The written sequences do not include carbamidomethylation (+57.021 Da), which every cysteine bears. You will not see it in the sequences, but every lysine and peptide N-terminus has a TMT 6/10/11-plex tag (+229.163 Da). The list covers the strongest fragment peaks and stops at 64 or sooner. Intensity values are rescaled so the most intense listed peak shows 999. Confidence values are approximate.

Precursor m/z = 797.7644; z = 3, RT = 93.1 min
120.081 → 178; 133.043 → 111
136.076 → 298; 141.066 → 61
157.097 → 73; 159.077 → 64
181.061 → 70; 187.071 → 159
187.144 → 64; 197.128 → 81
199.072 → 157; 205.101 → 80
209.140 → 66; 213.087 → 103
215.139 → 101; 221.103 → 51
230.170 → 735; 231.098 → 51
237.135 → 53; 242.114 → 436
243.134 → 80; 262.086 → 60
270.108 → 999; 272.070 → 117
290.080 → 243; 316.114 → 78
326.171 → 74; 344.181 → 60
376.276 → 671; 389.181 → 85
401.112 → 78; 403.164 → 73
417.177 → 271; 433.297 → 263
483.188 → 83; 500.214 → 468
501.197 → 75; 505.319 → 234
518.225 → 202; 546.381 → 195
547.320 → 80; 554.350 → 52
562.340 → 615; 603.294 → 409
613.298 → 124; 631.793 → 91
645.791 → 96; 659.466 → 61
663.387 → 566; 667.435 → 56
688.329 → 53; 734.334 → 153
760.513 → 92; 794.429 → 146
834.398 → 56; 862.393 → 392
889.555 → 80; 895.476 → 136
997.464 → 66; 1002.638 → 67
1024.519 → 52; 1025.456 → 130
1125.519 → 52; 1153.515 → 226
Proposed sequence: GSNDMQYQHVIETLIGK
Match confidence: 0.99
Competing matches: nothing close
Modified residues: only the fixed ones
Calculated mass: 2390.2670 Da
Matched intensity: 37%
Bonds covered: 13 of 16
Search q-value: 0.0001
Species: Mus musculus
Measured neutral mass: 2390.271 Da
Order taken from the database: G1-D4
Fragment annotation: 376.276: y1, 433.297: y2, 546.381: y3, 659.466: y4, 760.513: y5, 889.555: y6, 1002.638: y7, 603.294: b4, 734.334: b5, 862.393: b6, 1025.456: b7, 1153.515: b8, 645.791: b9^2, 834.398: a6, 997.464: a7, 1125.519: a8, 326.171: internal IET-H2O, 344.181: internal IET, 136.076: imm Y, 230.170: intact tag

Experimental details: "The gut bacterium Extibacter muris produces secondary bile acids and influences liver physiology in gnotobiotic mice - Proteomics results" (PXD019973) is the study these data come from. The sample was obtained from Mus musculus. Experimental condition: material: liver. Enzyme: trypsin. Note that the instrument was Q Exactive HF.